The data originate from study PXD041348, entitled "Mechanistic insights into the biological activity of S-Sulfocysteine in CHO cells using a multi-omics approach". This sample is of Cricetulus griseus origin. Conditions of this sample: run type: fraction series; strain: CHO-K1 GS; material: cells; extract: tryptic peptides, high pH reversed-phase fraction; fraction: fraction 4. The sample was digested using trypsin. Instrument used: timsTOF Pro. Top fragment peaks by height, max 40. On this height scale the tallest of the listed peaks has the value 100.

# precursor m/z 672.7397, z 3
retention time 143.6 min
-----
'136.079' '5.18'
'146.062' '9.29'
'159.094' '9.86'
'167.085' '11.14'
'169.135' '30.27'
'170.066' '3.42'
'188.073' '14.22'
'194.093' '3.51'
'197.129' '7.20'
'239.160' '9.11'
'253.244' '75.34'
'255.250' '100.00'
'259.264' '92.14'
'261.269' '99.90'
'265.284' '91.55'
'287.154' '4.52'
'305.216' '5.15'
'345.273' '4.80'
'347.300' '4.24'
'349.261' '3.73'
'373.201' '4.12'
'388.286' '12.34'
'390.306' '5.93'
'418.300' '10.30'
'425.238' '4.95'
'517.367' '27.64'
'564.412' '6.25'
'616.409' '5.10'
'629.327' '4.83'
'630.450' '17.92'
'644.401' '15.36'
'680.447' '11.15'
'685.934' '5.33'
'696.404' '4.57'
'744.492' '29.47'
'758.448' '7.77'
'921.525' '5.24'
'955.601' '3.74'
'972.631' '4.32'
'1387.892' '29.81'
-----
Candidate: (+304.21)-IVLNPNK(+304.21)PVVEW
Est. probability: 99%
Modifications: a TMTpro tag on the N-terminus and a TMTpro tag on K7
Error: -4.6 ppm
Intensity explained: 19%
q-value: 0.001
Residues the ladder does not order: P5-N6, P8-W12
Peak annotations: 1387.892 = b7 | 744.492 = b4 | 517.367 = b2 | 630.450 = b3 | 418.300 = b1 | 159.094 = W immonium | 390.306 = a1 | 685.934 = b7-NH3(2+) | 305.216 = cleaved tag | 629.327 = y5 | 955.601 = b6